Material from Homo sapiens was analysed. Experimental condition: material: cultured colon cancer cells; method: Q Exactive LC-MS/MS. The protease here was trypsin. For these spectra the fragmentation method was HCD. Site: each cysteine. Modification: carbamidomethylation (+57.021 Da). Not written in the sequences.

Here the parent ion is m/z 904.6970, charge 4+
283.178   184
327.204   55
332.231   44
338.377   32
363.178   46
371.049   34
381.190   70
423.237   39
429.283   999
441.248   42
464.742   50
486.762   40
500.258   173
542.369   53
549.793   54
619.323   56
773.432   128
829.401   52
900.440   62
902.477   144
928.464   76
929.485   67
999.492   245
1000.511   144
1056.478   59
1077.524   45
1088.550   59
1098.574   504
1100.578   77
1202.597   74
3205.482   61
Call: KDHPFGFVAVPTKNPDGTMNLM[+15.9949]NWECAIPGKK
Confidence in the match: 0.65
Close rivals: KDHPFGFVAVPTKNPDGTM[+15.9949]NLMNWECAIPGKK (0.25)
The doubt is over which residue is modified.
Precursor neutral mass: 3614.759 Da
Assignments under the best match: 429.28 (y4), 1098.57 (b10), 999.49 (b9), 283.18 (PGK internal), 500.26 (b9++), 902.48 (y8), 773.43 (y7), 928.46 (b8), 1202.60 (y10), 381.19 (b3), 900.44 (prec-NH3++++), 1088.55 (y9), 619.32 (PFGFVA internal), 327.20 (PTK internal), 549.79 (b10++), 542.37 (y5), 829.40 (b7), 464.74 (b8++), 363.18 (b3-H2O), 1077.52 (b20++), 332.23 (y3), 441.25 (PTKN internal)